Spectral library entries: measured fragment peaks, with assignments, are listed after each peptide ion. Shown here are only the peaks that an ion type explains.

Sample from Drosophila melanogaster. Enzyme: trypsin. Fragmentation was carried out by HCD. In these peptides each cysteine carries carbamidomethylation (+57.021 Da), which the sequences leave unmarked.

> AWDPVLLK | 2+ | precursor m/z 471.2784
129.103|24 [y1-H2O] 130.087|9 [y1-NH3] 147.113|18 [y1] 159.092|21 [imm(W)] 230.130|62 [a2] 258.125|42 [b2]
260.198|19 [y2] 310.214|26 [internal PVL] 312.157|30 [internal DPV] 373.150|4 [b3] 373.282|25 [y3] 423.297|11 [internal PVLL]
425.241|29 [internal DPVL] 427.246|5 [y7-NH3++] 569.404|100 [y5] 684.432|59 [y6] 870.511|4 [y7]
Conf.: 0.99

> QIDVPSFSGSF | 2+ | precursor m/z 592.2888
101.072|2 [a1] 120.081|100 [imm(F)] 145.061|5 [internal SG] 166.087|30 [y1] 167.082|2 [internal PS-H2O] 185.093|3 [internal PS]
197.129|9 [internal VP] 214.156|6 [a2] 224.140|2 [b2-H2O] 225.124|10 [b2-NH3] 232.094|3 [internal SGS] 235.109|8 [y2-H2O]
242.151|3 [b2] 253.119|12 [y2] 292.130|4 [y3-H2O] 314.151|3 [internal PSF-H2O] 332.162|3 [internal PSF] 339.167|8 [b3-H2O]
340.151|6 [b3-NH3] 357.178|6 [b3] 379.163|4 [y4-H2O] 419.195|4 [internal PSFS] 438.237|8 [b4-H2O] 439.219|2 [b4-NH3]
456.247|8 [b4] 563.247|3 [internal PSFSGS] 622.322|6 [b6-H2O] 640.333|4 [b6] 710.316|4 [y7-H2O] 728.328|4 [y7]
769.388|3 [b7-H2O]
Conf.: 0.99

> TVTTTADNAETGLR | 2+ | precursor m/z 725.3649
173.129|100 [a2] 175.108|9 [internal TT-CO] 175.119|12 [y1] 185.093|21 [internal TT-H2O] 201.124|53 [b2] 203.103|11 [internal TT]
284.125|6 [internal AET-H2O] 284.161|12 [b3-H2O] 302.136|19 [internal AET] 302.172|13 [b3] 345.225|7 [y3] 385.210|11 [b4-H2O]
446.273|15 [y4] 575.316|14 [y5] 646.356|12 [y6] 760.398|31 [y7] 946.462|55 [y9] 1047.510|35 [y10]
1148.558|34 [y11] 1249.608|53 [y12]
Conf.: 0.99